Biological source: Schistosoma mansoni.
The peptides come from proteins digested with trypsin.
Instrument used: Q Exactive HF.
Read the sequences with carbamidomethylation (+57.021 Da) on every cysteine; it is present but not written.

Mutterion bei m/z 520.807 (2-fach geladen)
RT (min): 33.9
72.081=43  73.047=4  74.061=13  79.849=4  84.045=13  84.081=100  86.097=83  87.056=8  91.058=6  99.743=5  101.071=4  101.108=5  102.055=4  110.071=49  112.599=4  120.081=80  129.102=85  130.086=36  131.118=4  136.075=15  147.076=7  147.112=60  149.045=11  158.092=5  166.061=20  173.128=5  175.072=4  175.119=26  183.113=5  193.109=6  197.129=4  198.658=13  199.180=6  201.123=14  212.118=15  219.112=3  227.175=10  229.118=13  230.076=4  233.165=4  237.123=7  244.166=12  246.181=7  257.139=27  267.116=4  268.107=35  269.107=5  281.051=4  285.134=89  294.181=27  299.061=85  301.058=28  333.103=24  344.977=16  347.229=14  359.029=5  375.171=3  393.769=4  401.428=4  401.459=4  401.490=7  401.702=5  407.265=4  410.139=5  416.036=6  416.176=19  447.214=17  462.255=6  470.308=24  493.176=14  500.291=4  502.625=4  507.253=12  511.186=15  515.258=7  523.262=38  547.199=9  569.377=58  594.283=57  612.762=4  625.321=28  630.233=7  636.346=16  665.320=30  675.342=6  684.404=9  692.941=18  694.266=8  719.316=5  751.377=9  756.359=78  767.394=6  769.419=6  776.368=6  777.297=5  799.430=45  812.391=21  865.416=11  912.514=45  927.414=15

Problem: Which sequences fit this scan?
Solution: KLDDVPVVR
Match probability: 99%

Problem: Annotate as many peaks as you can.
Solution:
immonium V: 72.081
immonium K-NH3: 84.081
immonium L/I: 86.097
a1: 101.108
y1-NH3: 158.092
y1: 175.119
y4: 470.308
y5: 569.377
y6: 684.404
y7: 799.430
y8: 912.514
Another precursor seems to contribute: FHMYDTVK/2 at m/z 520.75, with y1 147.112, y2 246.181, b2 285.134, y3 347.229, b3 416.176, y4 462.255, y5 625.321, b5 694.266, y6 756.359